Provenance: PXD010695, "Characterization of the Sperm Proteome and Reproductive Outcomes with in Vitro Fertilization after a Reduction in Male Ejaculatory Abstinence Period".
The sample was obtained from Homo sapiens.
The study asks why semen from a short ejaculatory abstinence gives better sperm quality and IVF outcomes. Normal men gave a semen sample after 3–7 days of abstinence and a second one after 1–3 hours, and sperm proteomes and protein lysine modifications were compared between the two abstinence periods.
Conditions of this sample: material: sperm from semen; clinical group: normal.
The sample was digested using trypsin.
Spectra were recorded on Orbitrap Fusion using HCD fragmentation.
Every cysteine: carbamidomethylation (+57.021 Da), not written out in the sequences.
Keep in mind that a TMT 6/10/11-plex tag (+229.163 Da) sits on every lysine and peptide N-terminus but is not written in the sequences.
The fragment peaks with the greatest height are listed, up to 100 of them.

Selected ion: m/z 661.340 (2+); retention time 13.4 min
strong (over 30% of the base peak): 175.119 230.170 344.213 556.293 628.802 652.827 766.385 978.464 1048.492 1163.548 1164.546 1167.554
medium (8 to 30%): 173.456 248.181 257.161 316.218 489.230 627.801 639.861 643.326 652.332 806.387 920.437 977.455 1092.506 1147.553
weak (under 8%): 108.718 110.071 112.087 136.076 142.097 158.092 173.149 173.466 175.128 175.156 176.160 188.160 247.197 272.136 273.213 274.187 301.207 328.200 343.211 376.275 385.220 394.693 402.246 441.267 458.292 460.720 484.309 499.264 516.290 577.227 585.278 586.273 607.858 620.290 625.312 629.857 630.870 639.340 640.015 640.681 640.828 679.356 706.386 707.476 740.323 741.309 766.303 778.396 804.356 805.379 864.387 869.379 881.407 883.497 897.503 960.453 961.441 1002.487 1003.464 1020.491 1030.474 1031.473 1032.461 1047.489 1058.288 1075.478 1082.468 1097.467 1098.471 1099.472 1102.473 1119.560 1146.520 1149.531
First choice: NPDSYNGAVR
Confidence: 0.99
Next best: none close
Modifications: only the fixed ones; Calculated mass: 1320.6625 Da; Intensity explained: 56%; Bond coverage: 9 of 9; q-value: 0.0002
Identified fragments:
immonium R-17	112.09
immonium Y	136.08
y1-17	158.09
y1	175.12
whole tag	230.17
y2-17	257.16
y2	274.19
a1	316.22
y3-17	328.20
b1	344.21
y4-17	385.22
y4	402.25
b2	441.27
y5-17	499.26
y5	516.29
b3	556.29
int(PDSYN)	577.23
b4-18	625.31
b4	643.33
p-18(2+)	652.33
p-17(2+)	652.83
y6	679.36
y7	766.39
a5	778.40
b5	806.39
y8-17	864.39
y8	881.41
b6	920.44
y9-18	960.45
y9-17	961.44
b7	977.46
y9	978.46
a8	1020.49
b8-18	1030.47
b8-17	1031.47
b8	1048.49
a9	1119.56
b9	1147.55